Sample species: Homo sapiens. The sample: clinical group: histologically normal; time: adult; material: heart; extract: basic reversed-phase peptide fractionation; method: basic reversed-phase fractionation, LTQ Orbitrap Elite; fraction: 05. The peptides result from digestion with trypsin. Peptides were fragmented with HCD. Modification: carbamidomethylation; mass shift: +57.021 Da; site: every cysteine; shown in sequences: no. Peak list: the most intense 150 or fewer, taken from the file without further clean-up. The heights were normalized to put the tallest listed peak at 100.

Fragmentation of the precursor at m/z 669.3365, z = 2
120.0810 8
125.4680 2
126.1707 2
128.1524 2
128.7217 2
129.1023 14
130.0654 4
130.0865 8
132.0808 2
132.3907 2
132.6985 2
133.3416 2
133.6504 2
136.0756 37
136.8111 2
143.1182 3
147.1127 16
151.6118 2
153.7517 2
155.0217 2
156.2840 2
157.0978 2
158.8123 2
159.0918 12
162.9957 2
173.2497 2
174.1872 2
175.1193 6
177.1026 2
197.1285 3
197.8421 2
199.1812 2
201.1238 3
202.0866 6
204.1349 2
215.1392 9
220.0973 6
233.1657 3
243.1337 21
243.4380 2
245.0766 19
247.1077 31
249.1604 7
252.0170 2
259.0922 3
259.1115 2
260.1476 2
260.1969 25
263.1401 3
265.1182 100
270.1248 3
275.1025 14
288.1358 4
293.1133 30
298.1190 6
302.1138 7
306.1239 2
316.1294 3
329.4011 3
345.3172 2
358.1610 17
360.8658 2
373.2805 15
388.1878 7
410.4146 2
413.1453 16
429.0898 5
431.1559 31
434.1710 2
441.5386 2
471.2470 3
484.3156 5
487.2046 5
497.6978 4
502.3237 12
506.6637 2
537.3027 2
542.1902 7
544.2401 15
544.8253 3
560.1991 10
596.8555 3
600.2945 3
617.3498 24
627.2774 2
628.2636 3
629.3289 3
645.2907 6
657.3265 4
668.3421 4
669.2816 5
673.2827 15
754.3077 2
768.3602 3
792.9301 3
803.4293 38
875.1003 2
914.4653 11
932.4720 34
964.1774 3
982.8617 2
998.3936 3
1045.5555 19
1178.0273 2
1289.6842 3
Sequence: EYLEWDEILK - very strong, 99%
Molecular formula: C63H92N12O20 | Calculated monoisotopic mass: 1336.6551 Da | Mass error: +2.5 ppm | Intensity explained: 69% | Source protein: Xin actin-binding repeat-containing protein 2 (XIRP2, A4UGR9) | Position in protein: 387-396
Fragment assignments: 147.11 (y1) | 260.20 (y2) | 373.28 (y3) | 502.32 (y4) | 617.35 (y5) | 803.43 (y6) | 932.47 (y7) | 1045.56 (y8) | 293.11 (b2) | 129.10 (y1-H2O) | 130.09 (y1-NH3) | 484.32 (y4-H2O) | 914.47 (y7-H2O) | 275.10 (b2-H2O) | 388.19 (b3-H2O) | 265.12 (a2) | 215.14 (int(LE-CO)) | 243.13 (int(LE)) | 245.08 (int(DE)) | 288.14 (int(EW-CO)) | 298.12 (int(EW-H2O)) | 302.11 (int(WD)) | 316.13 (int(EW)) | 358.16 (int(DEI)) | 413.15 (int(EWD-H2O)) | 431.16 (int(EWD)) | 471.25 (int(DEIL)) | 544.24 (int(LEWD)) | 560.20 (int(EWDE)) | 136.08 (Y immonium) | 159.09 (W immonium)